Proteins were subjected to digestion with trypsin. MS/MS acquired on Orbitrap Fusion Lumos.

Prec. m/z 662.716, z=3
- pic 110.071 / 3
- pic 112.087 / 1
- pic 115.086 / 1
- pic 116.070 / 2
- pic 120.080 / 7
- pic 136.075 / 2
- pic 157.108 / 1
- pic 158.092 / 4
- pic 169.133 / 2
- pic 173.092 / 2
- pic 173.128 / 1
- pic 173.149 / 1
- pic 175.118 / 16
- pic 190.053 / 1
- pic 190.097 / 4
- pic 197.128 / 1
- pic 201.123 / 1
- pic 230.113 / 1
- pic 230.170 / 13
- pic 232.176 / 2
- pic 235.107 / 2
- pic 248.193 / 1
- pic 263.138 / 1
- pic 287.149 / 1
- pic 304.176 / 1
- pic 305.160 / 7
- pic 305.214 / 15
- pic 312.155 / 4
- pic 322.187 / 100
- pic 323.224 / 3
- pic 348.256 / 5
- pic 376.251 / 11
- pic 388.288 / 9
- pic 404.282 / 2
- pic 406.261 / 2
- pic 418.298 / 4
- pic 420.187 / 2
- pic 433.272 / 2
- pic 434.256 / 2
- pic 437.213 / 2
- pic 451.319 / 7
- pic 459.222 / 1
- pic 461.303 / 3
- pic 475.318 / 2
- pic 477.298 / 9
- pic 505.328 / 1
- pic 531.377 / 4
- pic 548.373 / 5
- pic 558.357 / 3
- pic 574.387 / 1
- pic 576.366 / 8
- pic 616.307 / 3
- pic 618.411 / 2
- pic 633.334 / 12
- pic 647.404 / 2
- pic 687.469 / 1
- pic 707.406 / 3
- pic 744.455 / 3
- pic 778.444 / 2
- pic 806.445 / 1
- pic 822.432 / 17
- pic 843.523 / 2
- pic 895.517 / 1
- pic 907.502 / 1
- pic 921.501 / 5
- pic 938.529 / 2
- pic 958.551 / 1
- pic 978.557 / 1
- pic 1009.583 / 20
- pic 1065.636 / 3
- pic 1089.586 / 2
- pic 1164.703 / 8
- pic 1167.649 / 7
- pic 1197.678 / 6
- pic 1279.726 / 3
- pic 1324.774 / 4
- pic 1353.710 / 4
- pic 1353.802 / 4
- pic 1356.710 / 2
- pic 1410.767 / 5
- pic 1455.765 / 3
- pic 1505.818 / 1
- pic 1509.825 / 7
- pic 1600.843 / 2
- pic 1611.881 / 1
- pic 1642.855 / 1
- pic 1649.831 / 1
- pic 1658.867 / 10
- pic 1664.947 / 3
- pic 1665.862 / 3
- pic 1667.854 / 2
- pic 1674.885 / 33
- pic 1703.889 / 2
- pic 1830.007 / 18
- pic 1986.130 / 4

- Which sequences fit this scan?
  [TMTpro]-ATVMDVK[TMTpro]PVDFR
Est. probability: 99%

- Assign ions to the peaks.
  112.087	Imm-R-NH3
120.080	Imm-F
157.108	y1-H2O
158.092	y1-NH3
169.133	int(PV-CO)
173.128	int(TV-CO)
175.118	y1
197.128	int(PV)
201.123	int(TV)
304.176	y2-H2O
305.160	y2-NH3
305.214	whole tag
312.155	int(PVD)
322.187	y2
348.256	a1
376.251	b1
420.187	y3-NH3
437.213	y3
459.222	int(PVDF)
477.298	b2
548.373	a3
558.357	b3-H2O
576.366	b3
616.307	y5-NH3
633.334	y5
647.404	int(DVK[TMTpro])
707.406	b4
744.455	int(DVK[TMTpro]P)
778.444	int(MDVK[TMTpro])
822.432	b5
921.501	b6
1065.636	y6
1164.703	y7
1279.726	y8
1353.802	b7
1410.767	y9
1509.825	y10
1664.947	b10
1986.130	p

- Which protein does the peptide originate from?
  Replication protein A 70 kDa DNA-binding subunit (Rpa1, Q8VEE4), residues 598 to 609.

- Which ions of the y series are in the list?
  y1, y2, y3, y5, y6, y7, y8, y9 and y10.

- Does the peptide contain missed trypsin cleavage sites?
  None present.

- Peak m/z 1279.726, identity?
  Peak at m/z 1279.726, assigned y8: the last 8 residues (DVKPVDFR), charge 1+.